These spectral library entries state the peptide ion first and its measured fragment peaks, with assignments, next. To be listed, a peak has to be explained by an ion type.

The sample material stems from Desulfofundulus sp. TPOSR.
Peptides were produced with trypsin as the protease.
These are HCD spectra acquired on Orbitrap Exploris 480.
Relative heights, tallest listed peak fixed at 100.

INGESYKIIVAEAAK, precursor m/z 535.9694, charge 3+
129.103 56 y1-H2O
130.087 8 y1-NH3
136.076 13 Imm-Y
147.113 24 y1
200.140 22 a2
211.108 13 b2-NH3
218.151 23 y2
228.135 31 b2
289.188 20 y3
418.232 11 y4
489.272 29 y5
588.337 55 y6
596.851 17 y11^2+
689.884 69 y13^2+
701.420 45 y7
737.905 9 y14-H2O^2+
738.393 35 y14-NH3^2+
746.906 100 y14^2+
775.360 9 b7-NH3
792.394 15 b7
814.505 48 y8
888.453 12 b8-NH3
905.478 19 b8
942.604 19 y9
1105.662 8 y10
1192.692 9 y11
Assignment confidence: confident